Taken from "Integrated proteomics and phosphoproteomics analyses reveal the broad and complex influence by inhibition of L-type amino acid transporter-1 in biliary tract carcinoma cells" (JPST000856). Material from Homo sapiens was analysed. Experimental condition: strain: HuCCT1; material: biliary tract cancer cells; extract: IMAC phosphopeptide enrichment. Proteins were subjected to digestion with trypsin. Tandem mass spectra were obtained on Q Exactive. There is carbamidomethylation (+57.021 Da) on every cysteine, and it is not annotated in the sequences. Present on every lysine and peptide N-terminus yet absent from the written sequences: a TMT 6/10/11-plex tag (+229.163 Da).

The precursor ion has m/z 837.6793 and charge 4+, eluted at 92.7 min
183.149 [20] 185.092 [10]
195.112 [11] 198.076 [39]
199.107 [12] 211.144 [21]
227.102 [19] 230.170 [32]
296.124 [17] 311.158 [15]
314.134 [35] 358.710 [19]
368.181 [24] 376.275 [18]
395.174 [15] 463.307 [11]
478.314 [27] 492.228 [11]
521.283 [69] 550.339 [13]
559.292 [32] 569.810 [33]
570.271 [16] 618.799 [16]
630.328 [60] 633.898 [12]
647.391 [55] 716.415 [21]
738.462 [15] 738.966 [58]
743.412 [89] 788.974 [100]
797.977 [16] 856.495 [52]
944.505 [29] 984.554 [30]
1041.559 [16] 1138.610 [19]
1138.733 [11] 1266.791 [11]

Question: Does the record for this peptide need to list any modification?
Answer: The answer is yes: oxidation on M9 and phosphorylation on S23.

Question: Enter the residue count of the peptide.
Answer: The peptide is 27 residues long.

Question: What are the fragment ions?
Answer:
376.275	y1
463.307	y2
550.339	y3
647.391	y4
570.271	y8^2
618.799	y9^2
559.292	b3
630.328	b4
743.412	b5
856.495	b6
984.554	b7
716.415	y5-98
358.710	y5-98^2
944.505	y7-98
1041.559	y8-98
521.283	y8-98^2
1138.610	y9-98
569.810	y9-98^2
183.149	internal-PI-28
185.092	internal-SP
195.112	internal-PP
199.107	internal-TP
211.144	internal-PI
227.102	internal-PE
296.124	internal-PES-18
314.134	internal-PES
230.170	tag ion

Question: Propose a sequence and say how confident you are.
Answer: EAEALLQSM(ox)GLTPESPIVPPPMS(ph)PSSK (confidence 99%)

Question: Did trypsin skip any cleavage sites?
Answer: Missed cleavages: none.

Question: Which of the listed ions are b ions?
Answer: b3, b4, b5, b6 and b7.

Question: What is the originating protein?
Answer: Isoform 2B of Cytoplasmic dynein 1 intermediate chain 2 (DYNC1I2, Q13409-2), residues 59 to 85.

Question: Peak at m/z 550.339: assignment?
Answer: The peak at m/z 550.339 belongs to y3, i.e. the last 3 residues (SSK), charge 1+.